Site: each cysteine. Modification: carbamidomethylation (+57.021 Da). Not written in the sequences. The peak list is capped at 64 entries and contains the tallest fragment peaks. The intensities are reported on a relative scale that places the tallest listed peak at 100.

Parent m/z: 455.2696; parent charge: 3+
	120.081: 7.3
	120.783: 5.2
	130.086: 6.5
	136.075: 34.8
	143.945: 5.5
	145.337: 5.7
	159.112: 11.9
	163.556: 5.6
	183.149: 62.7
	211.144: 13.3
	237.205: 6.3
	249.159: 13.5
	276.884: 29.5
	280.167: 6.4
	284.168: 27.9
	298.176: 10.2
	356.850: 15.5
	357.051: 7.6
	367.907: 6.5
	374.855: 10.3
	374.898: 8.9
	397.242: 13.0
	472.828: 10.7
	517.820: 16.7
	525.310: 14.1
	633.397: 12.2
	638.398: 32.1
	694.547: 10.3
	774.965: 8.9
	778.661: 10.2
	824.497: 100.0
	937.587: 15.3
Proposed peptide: ESIPLSVILQHK
How sure: very high, 99%
Mods: none
Chemical formula: C62H106N16O18
Cleavages seen: 6 of 11
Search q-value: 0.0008
Precursor neutral mass: 1362.787 Da
Order taken from the database: E1-I3, S6-V7, L9-Q10, H11-K12
Marked peaks: 130.086 = y1-NH3; 280.167 = internal SIP-H2O; 284.168 = y2; 298.176 = internal SIP; 397.242 = internal PLSV; 517.820 = y9(2+); 525.310 = y4; 638.398 = y5; 824.497 = y7; 937.587 = y8

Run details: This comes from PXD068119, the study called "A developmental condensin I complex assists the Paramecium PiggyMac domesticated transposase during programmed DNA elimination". The sample originates from Paramecium tetraurelia. The peptides come from proteins digested with trypsin. MS/MS acquired on timsTOF Pro 2.